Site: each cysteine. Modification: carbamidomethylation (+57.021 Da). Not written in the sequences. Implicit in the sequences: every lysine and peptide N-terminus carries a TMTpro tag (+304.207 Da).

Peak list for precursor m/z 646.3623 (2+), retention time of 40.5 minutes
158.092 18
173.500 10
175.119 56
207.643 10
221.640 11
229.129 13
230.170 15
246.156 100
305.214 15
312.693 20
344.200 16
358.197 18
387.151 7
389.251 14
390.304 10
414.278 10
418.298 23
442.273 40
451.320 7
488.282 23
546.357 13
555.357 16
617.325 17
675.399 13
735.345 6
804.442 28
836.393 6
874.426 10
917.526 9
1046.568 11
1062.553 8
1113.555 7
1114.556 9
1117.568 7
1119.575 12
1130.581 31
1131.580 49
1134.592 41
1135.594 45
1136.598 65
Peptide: LQEELEAR (prob. 0.99)
Chemical formula: C49[13C]7H95N13[15N]2O19
Monoisotopic mass: 1290.7104 Da
Precursor mass error: -0.3 ppm
Intensity explained: 44%
Residues the ladder does not order: none
Explained peaks:
y2: 246.156
y1: 175.119
b4: 804.442
b1: 418.298
y4: 488.282
y1-17: 158.092
y5: 617.325
cleaved tag: 305.214
b2: 546.357
b3: 675.399
y2-17: 229.129
b6: 1046.568
y7: 874.426
a1: 390.304
b5: 917.526
internal-QEE: 387.151

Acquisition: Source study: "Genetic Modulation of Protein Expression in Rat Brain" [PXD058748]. Sample organism: Rattus norvegicus. Sample conditions: material: whole brain. For digestion, trypsin was used. Acquisition: HCD on Orbitrap Fusion.